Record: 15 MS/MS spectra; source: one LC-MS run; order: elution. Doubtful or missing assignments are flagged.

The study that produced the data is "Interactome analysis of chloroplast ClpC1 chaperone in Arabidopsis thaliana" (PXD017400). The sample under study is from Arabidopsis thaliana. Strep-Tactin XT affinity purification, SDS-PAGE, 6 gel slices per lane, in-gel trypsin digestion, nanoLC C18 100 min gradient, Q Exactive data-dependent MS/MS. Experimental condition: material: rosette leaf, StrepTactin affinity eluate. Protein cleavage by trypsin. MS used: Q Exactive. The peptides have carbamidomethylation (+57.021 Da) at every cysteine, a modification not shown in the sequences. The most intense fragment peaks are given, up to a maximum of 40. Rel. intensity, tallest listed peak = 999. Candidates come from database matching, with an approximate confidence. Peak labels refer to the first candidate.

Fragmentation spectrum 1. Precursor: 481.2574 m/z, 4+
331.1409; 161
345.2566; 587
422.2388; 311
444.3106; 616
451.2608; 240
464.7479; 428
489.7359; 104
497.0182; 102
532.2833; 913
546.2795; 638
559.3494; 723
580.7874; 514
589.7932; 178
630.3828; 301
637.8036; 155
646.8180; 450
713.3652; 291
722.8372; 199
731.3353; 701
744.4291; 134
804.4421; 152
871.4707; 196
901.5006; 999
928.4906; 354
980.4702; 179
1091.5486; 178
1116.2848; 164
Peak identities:
444.31,y4
559.35,y5
630.38,y6
744.43,y7
871.47,b7
928.49,b8
464.75,b8++
1091.55,b9
546.28,b9++
589.79,b10++
646.82,b11++
580.79,b10-H2O++
637.80,b11-H2O++
731.34,b13-NH3++
Candidates:
1) SKQEREIGYSNADVVVK - fairly confident
Modified residues: none
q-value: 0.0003
Residues the ladder does not order: S1-I7, V14-K17

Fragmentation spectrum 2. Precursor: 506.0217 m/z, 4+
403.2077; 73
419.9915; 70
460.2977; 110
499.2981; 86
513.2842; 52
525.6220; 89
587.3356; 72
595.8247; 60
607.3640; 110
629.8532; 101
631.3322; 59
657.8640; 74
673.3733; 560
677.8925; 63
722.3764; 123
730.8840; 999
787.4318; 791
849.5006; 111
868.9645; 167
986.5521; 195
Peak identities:
460.30,y4
607.36,y5
849.50,y7
986.55,y8
629.85,y11++
673.37,y12++
730.88,y13++
787.43,y14++
868.96,y15++
722.38,y13-NH3++
Candidates:
1) ANVYLDSSGKHNKFAITR - fairly confident
Modified residues: none
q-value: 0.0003
Residues the ladder does not order: A1-V3, S8-K10, N12-K13, A15-R18

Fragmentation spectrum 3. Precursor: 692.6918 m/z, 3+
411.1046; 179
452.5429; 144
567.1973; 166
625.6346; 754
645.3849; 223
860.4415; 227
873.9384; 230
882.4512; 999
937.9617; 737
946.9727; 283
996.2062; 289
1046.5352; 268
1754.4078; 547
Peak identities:
860.44,y8
1046.54,y9
882.45,y15++
873.94,y15-NH3++
937.96,y16-NH3++
Candidates:
1) ALQNTCLKTWGGKEENVK - tentative

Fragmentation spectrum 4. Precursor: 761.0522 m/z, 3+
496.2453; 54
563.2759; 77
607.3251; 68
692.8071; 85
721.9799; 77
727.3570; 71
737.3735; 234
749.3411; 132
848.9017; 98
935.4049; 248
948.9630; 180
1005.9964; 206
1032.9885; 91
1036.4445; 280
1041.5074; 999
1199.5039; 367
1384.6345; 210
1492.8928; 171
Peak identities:
563.28,y5
749.34,y7
935.40,y9
1036.44,y10
1199.50,y11
1384.63,y13
692.81,y13++
848.90,y16++
948.96,y18++
1006.00,y19++
1041.51,y20++
737.37,y21+++
1032.99,y20-NH3++
Candidates:
1) AKANSLAQLGKYTGEGESEEAK - fairly confident
Modified residues: none
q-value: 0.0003
Residues the ladder does not order: S5-L6, A7-L9, G10-K11, G14-E15, G16-E17, S18-K22

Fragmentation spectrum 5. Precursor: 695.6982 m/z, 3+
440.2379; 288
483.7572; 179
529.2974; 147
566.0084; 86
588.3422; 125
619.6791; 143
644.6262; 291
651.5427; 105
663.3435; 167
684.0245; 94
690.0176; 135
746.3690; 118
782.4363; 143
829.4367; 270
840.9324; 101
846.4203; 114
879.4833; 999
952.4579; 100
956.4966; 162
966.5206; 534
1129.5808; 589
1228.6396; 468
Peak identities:
588.34,y5
782.44,y7
879.48,y8
440.24,y8++
966.52,y9
483.76,y9++
1129.58,y10
1228.64,y11
829.44,y15++
956.50,b9
690.02,precursor-NH3+++
Candidates:
1) NDVVSKDVVYSPGHNLSVR - fairly confident
Modified residues: none
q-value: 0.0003
Residues the ladder does not order: N1-V4, S5-V8, G13-H14, N15-R19

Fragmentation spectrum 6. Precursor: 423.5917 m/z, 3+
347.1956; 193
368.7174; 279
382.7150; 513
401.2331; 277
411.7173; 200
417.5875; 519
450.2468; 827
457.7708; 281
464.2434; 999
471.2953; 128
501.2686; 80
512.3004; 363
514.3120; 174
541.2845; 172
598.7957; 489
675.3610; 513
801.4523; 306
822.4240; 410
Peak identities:
471.30,y5
801.45,y8
401.23,y8++
457.77,y9++
514.31,y10++
417.59,precursor-H2O+++
Candidates:
1) QLIISDKGLPGK - fairly confident
Modified residues: none
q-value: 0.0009
Residues the ladder does not order: Q1-L2, S5-K7, G8-K12

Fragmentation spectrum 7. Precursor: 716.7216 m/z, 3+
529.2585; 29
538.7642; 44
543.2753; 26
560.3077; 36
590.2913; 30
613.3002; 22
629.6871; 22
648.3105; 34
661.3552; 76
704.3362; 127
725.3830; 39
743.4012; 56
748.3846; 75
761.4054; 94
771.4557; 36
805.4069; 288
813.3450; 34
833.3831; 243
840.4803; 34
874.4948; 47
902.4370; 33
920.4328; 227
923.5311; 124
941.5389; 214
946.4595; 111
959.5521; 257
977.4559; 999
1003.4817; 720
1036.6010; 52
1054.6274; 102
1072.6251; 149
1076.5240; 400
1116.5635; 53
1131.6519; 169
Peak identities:
560.31,y5
661.36,y6
748.38,y7
805.41,y8
920.43,y9
977.46,y10
1076.52,y11
538.76,y11++
771.46,b7
959.55,b9
1072.63,b10
543.28,y5-NH3
840.48,b8-H2O
941.54,b9-H2O
1054.63,b10-H2O
Candidates:
1) VVLTKETSTIVGDGSTQDAVK - fairly confident
Modified residues: none
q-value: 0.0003
Source protein: Chaperonin 60 subunit beta 1, chloroplastic (CPN60B1, P21240)
Residues the ladder does not order: V1-T7, S8-T9, Q17-K21
Probable second peptide in the scan: LDSIGLENTEANR (2+, m/z 716.36): y5 590.29, y6 704.34, y8 946.46, y9 1003.48, y10 1116.56

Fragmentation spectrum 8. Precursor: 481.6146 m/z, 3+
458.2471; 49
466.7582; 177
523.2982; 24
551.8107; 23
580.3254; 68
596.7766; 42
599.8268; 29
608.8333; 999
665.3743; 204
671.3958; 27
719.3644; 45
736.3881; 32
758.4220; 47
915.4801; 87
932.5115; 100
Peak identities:
736.39,y7
932.51,y9
466.76,y9++
523.30,y10++
551.81,y11++
580.33,y12++
608.83,y13++
665.37,y14++
719.36,y7-NH3
915.48,y9-NH3
458.25,y9-NH3++
Candidates:
1) IIGGGLPVGAYGGRR - confident
Modified residues: none
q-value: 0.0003
Residues the ladder does not order: P7-V8, G9-R15

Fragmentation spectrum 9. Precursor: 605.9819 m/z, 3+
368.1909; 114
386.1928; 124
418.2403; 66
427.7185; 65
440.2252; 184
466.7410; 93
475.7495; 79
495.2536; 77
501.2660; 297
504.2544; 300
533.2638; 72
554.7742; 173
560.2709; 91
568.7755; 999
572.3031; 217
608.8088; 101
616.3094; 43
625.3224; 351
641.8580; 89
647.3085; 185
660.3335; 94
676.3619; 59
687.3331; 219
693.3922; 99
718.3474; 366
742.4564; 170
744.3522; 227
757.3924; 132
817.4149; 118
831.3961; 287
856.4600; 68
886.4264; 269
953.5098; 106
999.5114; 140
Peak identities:
418.24,y4
533.26,y5
647.31,y6
718.35,y7
817.41,y8
886.43,b9
999.51,b10
Candidates:
1) KTAGNDGLELVANDSGVR - fairly confident
Modified residues: none
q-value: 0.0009
Source protein: At5g02890 (At5g02890, Q9LYZ6)
Residues the ladder does not order: K1-E9, S15-R18

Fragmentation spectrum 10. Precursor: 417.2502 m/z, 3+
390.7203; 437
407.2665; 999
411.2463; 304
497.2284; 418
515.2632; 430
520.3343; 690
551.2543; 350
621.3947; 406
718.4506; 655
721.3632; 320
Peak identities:
407.27,y3
621.39,y5
718.45,y6
515.26,b4-NH3
411.25,precursor-H2O+++
Candidates:
1) QFKQPTIFLK - fairly confident
Modified residues: none
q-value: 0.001
Residues the ladder does not order: Q1-Q4, T6-I7, F8-K10

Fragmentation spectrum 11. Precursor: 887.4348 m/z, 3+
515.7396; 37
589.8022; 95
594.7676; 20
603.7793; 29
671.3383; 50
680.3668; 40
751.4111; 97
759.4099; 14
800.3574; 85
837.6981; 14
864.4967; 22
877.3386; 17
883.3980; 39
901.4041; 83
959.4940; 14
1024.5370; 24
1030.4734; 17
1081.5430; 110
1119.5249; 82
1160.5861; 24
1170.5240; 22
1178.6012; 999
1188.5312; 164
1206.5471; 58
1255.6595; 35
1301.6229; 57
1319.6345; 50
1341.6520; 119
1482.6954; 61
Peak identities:
680.37,y6
751.41,y7
864.50,y8
1024.54,y9
1081.54,y10
1178.60,y11
589.80,y11++
1341.65,y12
671.34,y12++
800.36,b7
901.40,b8
1119.52,b10
1206.55,b11
603.78,b11++
1319.63,b12
1482.70,b13
1160.59,y11-H2O
883.40,b8-H2O
1030.47,b9-H2O
515.74,b9-H2O++
1188.53,b11-H2O
594.77,b11-H2O++
1301.62,b12-H2O
Candidates:
1) FHEETGVTFASLYPGCIASTGLFR - fairly confident
Modified residues: only the fixed ones
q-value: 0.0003
Source protein: Protochlorophyllide reductase B, chloroplastic (PORB, P21218)
Residues the ladder does not order: F1-V7, F9-A10, S19-R24

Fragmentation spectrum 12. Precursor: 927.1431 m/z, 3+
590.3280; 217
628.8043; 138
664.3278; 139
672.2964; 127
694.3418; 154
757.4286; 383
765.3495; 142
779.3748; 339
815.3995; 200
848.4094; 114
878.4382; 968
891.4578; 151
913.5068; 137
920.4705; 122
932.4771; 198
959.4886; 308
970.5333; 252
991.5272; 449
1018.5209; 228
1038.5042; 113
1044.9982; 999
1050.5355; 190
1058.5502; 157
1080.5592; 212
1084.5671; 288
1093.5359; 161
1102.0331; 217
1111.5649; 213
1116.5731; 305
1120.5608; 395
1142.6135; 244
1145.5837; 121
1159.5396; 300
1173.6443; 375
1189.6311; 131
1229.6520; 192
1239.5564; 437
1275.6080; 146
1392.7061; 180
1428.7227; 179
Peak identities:
815.40,y7
1142.61,y10
1229.65,y11
1392.71,y12
878.44,y15++
672.30,b6
694.34,b13++
1145.58,y21-H2O++
1093.54,b11-H2O
628.80,b12-H2O++
Candidates:
1) RDAEAEPALASYLYSTILSHSSLER - fairly confident
Modified residues: none
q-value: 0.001
Residues the ladder does not order: R1-E6, P7-A10, S11-L13, T16-L18, S19-R25

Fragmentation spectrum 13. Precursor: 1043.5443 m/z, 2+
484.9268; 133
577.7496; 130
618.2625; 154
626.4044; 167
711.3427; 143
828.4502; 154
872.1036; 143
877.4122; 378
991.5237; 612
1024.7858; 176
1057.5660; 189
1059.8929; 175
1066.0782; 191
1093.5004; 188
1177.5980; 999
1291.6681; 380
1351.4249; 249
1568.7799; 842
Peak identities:
626.40,y6
828.45,y8
991.52,y9
1177.60,y10
1568.78,y13
Candidates:
1) FLGTVDYLWYSDGLLPAR - fairly confident
Modified residues: none
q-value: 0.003
Residues the ladder does not order: F1-V5, D6-L8, S11-D12, G13-R18

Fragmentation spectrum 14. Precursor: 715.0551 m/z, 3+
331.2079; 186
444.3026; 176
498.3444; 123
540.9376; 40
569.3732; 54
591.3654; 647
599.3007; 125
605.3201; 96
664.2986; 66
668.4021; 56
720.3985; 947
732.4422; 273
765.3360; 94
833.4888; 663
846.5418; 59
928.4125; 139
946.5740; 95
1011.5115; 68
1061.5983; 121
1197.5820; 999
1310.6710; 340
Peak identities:
331.21,y3
591.37,y5
720.40,y6
833.49,y7
946.57,y8
1061.60,y9
605.32,b6
1011.51,b9
1197.58,b11
599.30,b11++
1310.67,b12
Candidates:
1) LGVYTAKDYADILEFLVGR - fairly confident
Modified residues: none
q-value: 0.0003
Residues the ladder does not order: L1-A6, K7-Y9, F15-L16, V17-R19

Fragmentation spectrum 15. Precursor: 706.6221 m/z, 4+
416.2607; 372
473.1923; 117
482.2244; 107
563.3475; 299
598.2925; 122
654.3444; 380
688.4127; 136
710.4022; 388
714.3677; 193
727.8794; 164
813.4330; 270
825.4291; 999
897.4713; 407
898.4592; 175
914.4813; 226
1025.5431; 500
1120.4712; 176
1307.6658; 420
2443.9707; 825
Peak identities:
416.26,y4
710.40,y6
825.43,y7
1025.54,y9
1307.67,y12
654.34,y12++
727.88,y13++
714.37,b6
813.43,b7
914.48,b8
897.47,b8-NH3
473.19,internal-DEDI
Candidates:
1) IKDEDIVTLVDQFPGQSIDFFGALR - fairly confident
Modified residues: none
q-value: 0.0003
Residues the ladder does not order: I1-I6, L9-Q12, P14-Q16, S17-I18, G22-R25